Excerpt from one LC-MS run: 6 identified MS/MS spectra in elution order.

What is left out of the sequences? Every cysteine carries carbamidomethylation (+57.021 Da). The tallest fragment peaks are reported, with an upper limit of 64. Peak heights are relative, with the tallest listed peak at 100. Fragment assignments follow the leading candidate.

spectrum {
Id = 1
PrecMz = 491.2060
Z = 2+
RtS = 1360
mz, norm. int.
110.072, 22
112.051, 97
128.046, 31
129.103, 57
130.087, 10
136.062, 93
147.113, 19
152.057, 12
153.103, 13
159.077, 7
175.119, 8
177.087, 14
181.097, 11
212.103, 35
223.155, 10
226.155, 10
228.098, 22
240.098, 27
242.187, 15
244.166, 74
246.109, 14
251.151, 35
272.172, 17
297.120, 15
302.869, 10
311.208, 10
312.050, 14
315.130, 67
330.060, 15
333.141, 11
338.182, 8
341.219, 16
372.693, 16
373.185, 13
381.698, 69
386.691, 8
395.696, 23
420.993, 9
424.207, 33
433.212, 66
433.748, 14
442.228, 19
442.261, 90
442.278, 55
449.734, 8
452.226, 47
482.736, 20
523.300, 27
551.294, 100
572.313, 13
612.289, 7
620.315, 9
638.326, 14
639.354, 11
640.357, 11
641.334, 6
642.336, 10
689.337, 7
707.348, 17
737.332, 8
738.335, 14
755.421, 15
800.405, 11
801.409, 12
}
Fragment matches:
y_2 177.09
b_2 251.15
b_3 338.18
b_4 452.23
b_5 551.29
b_6 638.33
y_2-H2O 159.08
y_3-H3PO4 246.11
y_4-H3PO4 333.14
b_6-H2O 620.32
b_7-H3PO4 707.35
a_2 223.16
a_5 523.30
imm. H 110.07
Interpretation: HLSNVSS(+79.97)TG (prob. 95%)

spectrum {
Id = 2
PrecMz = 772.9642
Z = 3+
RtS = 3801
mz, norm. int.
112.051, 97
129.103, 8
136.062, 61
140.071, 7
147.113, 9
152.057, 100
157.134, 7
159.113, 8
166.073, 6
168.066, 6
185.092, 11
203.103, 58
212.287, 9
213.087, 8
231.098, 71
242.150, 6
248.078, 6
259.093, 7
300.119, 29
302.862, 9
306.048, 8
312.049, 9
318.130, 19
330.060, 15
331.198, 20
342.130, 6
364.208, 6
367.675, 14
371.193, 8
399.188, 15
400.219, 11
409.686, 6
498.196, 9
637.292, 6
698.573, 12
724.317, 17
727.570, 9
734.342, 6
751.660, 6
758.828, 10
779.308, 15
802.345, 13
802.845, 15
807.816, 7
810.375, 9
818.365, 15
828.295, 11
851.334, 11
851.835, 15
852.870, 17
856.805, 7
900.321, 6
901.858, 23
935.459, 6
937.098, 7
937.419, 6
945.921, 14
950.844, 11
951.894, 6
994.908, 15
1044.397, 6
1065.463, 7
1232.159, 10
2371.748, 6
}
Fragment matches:
y_1 147.11
y_3 331.20
y_4 498.20
y_7 810.38
y_14++ 828.30
y_15++ 856.81
y_16++ 900.32
y_17++ 950.84
b_2 231.10
b_3 318.13
y_1-H2O 129.10
y_4-H3PO4 400.22
y_10-H3PO4 1065.46
y_14-H3PO4++ 779.31
y_15-H3PO4++ 807.82
y_16-H3PO4++ 851.33
y_17-H3PO4++ 901.86
y_19-H3PO4++ 994.91
b_2-H2O 213.09
b_3-H2O 300.12
b_4-H2O 399.19
a_2 203.10
y_16-H3PO4++ M+1 851.84
Interpretation: TESVTSGPMS(+79.97)PEGS(+79.97)PSKS(+79.97)PSK (prob. 85%)

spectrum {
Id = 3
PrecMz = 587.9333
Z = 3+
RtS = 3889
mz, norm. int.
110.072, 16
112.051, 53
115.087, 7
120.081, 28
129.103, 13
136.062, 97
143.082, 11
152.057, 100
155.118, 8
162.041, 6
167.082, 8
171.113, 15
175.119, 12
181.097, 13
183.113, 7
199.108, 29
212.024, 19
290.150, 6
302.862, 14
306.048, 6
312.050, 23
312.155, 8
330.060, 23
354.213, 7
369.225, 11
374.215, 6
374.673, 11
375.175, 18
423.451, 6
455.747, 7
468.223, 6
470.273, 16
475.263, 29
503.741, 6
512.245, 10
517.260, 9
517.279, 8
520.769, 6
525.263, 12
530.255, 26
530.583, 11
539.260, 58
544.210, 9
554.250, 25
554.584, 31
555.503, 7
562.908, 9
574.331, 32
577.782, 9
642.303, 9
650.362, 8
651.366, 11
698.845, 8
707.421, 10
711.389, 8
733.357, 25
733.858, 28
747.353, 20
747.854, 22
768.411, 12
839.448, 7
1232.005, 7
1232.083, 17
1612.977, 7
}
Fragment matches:
y_1 175.12
y_3 374.22
y_4 475.26
y_5 574.33
y_6 711.39
y_7 768.41
y_8 839.45
y_9++ 455.75
y_11++ 577.78
y_12++ 642.30
y_13++ 698.85
y_15+++ 554.25
b_2 199.11
y_14-H3PO4++ 733.36
b_2-H2O 181.10
a_2 171.11
imm. H 110.07
y_15+++ M+1 554.58
y_14-H3PO4++ M+1 733.86
Interpretation: TPS(+79.97)LEDEAAGHVTQAR (prob. 95%)

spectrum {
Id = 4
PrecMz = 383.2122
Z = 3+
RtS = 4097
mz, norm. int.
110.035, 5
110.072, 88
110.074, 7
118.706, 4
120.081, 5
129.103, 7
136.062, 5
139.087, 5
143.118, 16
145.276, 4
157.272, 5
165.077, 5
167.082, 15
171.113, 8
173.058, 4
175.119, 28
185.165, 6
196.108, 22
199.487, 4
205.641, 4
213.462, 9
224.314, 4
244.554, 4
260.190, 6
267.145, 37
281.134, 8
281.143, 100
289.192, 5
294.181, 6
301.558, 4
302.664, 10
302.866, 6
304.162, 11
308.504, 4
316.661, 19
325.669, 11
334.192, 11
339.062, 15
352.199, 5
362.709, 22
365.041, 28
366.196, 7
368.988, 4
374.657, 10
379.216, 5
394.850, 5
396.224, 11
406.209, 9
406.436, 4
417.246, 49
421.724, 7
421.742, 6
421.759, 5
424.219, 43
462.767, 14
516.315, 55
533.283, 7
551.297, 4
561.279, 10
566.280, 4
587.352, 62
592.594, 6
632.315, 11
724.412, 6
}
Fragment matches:
y_1 175.12
y_2 304.16
y_3 417.25
y_4 516.32
y_5 587.35
y_5++ 294.18
y_6 724.41
y_6++ 362.71
y_8++ 462.77
b_5 424.22
b_6 561.28
b_6++ 281.14
b_7 632.32
b_7++ 316.66
b_8++ 366.20
b_5-H2O 406.21
a_3 196.11
a_5 396.22
a_6 533.28
int S(-18.01)P-CO 139.09
int AV-CO 143.12
int S(-18.01)P 167.08
int AV 171.11
imm. H 110.07
Interpretation: GS(-18.01)PSLHAVLER (prob. 85%)

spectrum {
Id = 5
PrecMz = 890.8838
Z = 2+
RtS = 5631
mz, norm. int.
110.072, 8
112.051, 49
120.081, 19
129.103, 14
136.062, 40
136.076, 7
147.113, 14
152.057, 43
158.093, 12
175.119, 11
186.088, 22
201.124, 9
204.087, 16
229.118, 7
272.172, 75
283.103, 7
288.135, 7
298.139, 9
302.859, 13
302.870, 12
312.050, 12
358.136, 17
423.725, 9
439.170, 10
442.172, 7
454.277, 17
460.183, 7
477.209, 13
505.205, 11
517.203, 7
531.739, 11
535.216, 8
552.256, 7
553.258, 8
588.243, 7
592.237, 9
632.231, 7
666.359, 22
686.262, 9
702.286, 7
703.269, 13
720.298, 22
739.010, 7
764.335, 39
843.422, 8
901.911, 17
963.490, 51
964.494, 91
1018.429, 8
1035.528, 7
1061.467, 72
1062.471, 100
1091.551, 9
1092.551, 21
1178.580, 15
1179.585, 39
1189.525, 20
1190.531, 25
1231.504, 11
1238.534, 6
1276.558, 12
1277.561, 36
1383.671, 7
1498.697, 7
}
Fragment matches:
y_1 175.12
y_2 272.17
y_3 439.17
y_4 552.26
y_6 764.34
y_9 1061.47
y_11 1189.53
y_12 1276.56
b_2 186.09
b_4 358.14
b_5 505.21
b_6 592.24
b_8 720.30
y_4-H3PO4 454.28
y_6-H3PO4 666.36
y_9-H3PO4 963.49
y_11-H3PO4 1091.55
y_12-H3PO4 1178.58
b_3-H2O 283.10
b_7-NH3 632.23
b_8-H2O 702.29
b_8-NH3 703.27
a_2 158.09
a_5 477.21
int DL-CO 201.12
int DL 229.12
int PAE 298.14
imm. F 120.08
y_11 M+1 1190.53
Interpretation: NAN(+0.98)GFSGAPAEPDLS(+79.97)PR (prob. 90%)

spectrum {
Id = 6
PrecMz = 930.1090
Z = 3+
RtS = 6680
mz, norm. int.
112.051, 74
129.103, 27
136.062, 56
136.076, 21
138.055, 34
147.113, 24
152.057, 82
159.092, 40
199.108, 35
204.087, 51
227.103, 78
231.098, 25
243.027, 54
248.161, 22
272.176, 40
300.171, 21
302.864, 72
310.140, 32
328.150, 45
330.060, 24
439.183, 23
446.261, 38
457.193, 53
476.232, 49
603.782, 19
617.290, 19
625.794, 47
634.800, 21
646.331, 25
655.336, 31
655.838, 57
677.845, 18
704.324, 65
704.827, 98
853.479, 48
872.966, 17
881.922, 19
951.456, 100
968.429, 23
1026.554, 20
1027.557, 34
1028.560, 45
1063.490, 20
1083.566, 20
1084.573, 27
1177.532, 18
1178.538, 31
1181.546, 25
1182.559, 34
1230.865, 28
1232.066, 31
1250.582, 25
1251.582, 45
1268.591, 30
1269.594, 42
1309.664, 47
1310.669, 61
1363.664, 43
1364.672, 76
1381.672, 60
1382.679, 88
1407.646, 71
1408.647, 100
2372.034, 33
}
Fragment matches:
y_1 147.11
y_2 248.16
y_4 446.26
y_8 951.46
y_8++ 476.23
y_12 1407.65
y_12++ 704.32
b_2 300.17
b_11 1268.59
b_11++ 634.80
b_12 1381.67
y_1-H2O 129.10
y_8-H3PO4 853.48
y_10-H3PO4 1083.57
y_12-H3PO4 1309.66
y_12-H3PO4++ 655.34
b_9-NH3 1063.49
b_11-H2O 1250.58
b_11-H2O++ 625.79
b_12-H2O 1363.66
a_2 272.18
int PET-H2O 310.14
int PET 328.15
int PETE 457.19
imm. W 159.09
y_12++ M+1 704.83
y_10-H3PO4 M+1 1084.57
b_11 M+1 1269.59
y_12-H3PO4 M+1 1310.67
b_12 M+1 1382.68
y_12 M+1 1408.65
Interpretation: WIEGTNHEITSIPETEPLQS(+79.97)PTTK (prob. 90%)

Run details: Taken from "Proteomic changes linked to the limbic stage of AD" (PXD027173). The sample material stems from Homo sapiens. Experimental condition: material: brain tissue, entorhinal cortex; clinical group: Alzheimer's disease (Braak stage III-IV); extract: Fe(III)-IMAC phosphopeptide enrichment. The protease here was trypsin. Run on Q Exactive HF, fragmented with HCD.